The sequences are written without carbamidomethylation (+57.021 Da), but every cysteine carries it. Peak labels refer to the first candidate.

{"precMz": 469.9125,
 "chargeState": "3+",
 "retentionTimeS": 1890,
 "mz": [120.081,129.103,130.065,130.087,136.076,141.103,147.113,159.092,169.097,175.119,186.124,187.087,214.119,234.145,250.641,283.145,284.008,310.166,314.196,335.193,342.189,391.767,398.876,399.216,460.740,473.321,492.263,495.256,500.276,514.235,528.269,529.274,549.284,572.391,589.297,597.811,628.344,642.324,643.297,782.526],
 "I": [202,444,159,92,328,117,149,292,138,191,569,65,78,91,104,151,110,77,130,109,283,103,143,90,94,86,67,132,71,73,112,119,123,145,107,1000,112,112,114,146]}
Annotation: 159.092: W immonium; 175.119: y1; 186.124: a2; 214.119: b2; 398.876: y9^3; 492.263: y7^2; 549.284: y8^2; 589.297: y9-17^2; 597.811: y9^2
Rank 1: NVPNWHRDLTR 0.99
Chemical formula: C61H94N22O17
Calculated mass: 1406.7167 Da
Organism: Ectocarpus siliculosus
Precursor neutral mass: 1406.716 Da
Residues the ladder does not order: N1-V2, W5-T10
Probably mixed in: KAGSANVPIVGIKR/3 at m/z 470.62, with 473.321: y4; 529.274: b6; 572.391: y5; 628.344: b7; 782.526: y7

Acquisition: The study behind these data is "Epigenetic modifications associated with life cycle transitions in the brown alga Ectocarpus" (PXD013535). Species: Ectocarpus siliculosus. Sample details: strain: Ec32; material: histones from isolated nuclei; extract: acid-extracted histones, SDS-PAGE gel band, protease digest. The peptides result from digestion with trypsin. Instrument: Q Exactive HF-X (fragmentation by HCD).